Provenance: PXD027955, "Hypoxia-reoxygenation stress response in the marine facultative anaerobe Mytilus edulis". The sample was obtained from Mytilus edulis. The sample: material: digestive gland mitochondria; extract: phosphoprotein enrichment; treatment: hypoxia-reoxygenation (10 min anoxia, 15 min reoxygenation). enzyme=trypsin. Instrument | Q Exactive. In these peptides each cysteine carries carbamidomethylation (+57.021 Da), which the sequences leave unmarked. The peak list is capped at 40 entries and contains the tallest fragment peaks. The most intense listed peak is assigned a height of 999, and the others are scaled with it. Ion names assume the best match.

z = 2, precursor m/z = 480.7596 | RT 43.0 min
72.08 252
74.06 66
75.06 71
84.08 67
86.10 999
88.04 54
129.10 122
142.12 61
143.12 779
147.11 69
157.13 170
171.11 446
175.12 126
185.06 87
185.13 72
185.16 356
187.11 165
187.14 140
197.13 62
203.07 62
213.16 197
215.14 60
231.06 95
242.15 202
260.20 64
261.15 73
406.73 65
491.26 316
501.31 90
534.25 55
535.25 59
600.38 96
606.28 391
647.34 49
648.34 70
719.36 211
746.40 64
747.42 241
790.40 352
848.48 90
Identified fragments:
74.06 immonium T
86.10 immonium L/I
88.04 immonium D
143.12 a2
157.13 int. IA-CO
171.11 b2
175.12 y1
185.13 int. IA
242.15 b3
491.26 y4
606.28 y5
719.36 y6
790.40 y7
Leading candidate: GIALDTTNR
Assignment confidence: secure, 99%
Not ruled out: none
Modifications: none | Mass error: +1.1 ppm | Explained intensity: 59% | Backbone bonds with an ion: 5 of 8 | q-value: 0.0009